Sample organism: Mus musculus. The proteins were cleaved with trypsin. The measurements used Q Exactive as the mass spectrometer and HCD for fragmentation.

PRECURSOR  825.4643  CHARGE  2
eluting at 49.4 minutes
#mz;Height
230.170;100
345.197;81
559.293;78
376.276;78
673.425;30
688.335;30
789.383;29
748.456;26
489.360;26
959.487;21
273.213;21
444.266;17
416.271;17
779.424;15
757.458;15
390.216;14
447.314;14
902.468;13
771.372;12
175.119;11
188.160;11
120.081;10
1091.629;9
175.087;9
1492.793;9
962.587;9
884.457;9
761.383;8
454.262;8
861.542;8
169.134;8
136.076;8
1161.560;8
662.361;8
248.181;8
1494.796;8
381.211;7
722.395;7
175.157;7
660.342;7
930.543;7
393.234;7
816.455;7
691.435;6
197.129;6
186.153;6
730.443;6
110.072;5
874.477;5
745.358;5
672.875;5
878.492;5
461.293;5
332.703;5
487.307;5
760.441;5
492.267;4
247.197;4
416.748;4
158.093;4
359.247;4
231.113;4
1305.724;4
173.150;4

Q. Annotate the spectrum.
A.
376.276,y1 +K[+229.1629]
489.360,y2 +I
691.435,y3 +W[+15.9949]
748.456,y4 +G
861.542,y5 +I
962.587,y6 +T
1091.629,y7 +E
1305.724,y9 +VD
345.197,b1 +[+229.1629]-D
444.266,b2 +V
559.293,b3 +D
688.335,b4 +E
789.383,b5 +T
902.468,b6 +I
959.487,b7 +G
1161.560,b8 +W[+15.9949]
359.247,y1-NH3
673.425,y3-H2O
730.443,y4-H2O
771.372,b5-H2O
884.457,b6-H2O
416.271,a2
660.342,a4
761.383,a5
874.477,a6
816.455,prec-H2O 2+
230.170,cleaved tag

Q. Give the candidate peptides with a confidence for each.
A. [+229.1629]-DVDETIGW[+15.9949]IK[+229.1629], probable

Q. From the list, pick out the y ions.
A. y1, y2, y3, y4, y5, y6, y7 and y9.

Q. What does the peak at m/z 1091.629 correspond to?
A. m/z 1091.629 is due to y7, that is, the last 7 residues (ETIGWIK), charge 1+.

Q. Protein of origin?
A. Spectrin alpha chain, non-erythrocytic 1 (Sptan1, P16546), residues 263 to 272.

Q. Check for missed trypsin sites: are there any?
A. Zero.